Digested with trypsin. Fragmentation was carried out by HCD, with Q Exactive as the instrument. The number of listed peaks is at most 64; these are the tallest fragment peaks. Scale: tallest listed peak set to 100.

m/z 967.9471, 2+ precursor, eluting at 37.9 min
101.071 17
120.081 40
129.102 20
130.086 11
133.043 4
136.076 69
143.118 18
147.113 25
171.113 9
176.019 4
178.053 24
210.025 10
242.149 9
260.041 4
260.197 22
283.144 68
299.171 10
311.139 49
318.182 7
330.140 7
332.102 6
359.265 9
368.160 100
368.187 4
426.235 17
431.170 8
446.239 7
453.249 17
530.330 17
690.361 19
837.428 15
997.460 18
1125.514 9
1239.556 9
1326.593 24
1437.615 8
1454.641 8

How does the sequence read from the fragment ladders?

From precursor m/z 967.9471 and charge 2+, the neutral mass comes to 1933.880 Da.

Starting from water plus a proton (19.018), the y series reads from the C-terminus:
y1 147.113: +128.095 = K
y2 260.197: +113.084 = L/I
y3 359.265: +99.068 = V
y5 530.330: +171.065 = a gap that could be G + N
y6 690.361: +160.031 = C(+57.02)
y7 837.428: +147.067 = F
y8 997.460: +160.032 = C(+57.02)
y9 1125.514: +128.054 = Q
y10 1239.556: +114.042 = N
y11 1326.593: +87.037 = S
y12 1454.641: +128.048 = Q
Interval from the last y ion to the full peptide (MH+): 480.25 = a gap (residues unknown)

b ladder, read from the N-terminal end, beginning with a proton (1.007):
b2 311.139: +310.132 = a gap that could be F + Y
b3 368.160: +57.021 = G

Joining the ladders at b 368.160 and y 1454.641: 113.09 = L/I

These singly charged ions give only part of the sequence: [gap 310.132]GLQSNQC(cam)FC(cam)[gap 171.065]VLK. Leu and Ile weigh the same, so both are written L.

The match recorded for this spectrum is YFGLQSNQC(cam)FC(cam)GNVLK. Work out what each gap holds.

310.132 = YF (calculated 310.132)
171.065 = GN (calculated 171.064)
Peptide mass: 1933.881 Da (calculated).

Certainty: secure
Peaks accounted for:
147.113  y1
260.197  y2
359.265  y3
530.330  y5
690.361  y6
837.428  y7
997.460  y8
1125.514  y9
1239.556  y10
1326.593  y11
1454.641  y12
311.139  b2
368.160  b3
129.102  y1-H2O
130.086  y1-NH3
1437.615  y12-NH3
283.144  a2
143.118  GL-CO internal
171.113  GL internal
242.149  LQ internal
299.171  GLQ internal
318.182  FGL internal
330.140  QSN internal
332.102  C(cam)GN internal
431.170  C(cam)GNV internal
446.239  FGLQ internal
101.071  Q immonium
120.081  F immonium
133.043  C(cam) immonium
136.076  Y immonium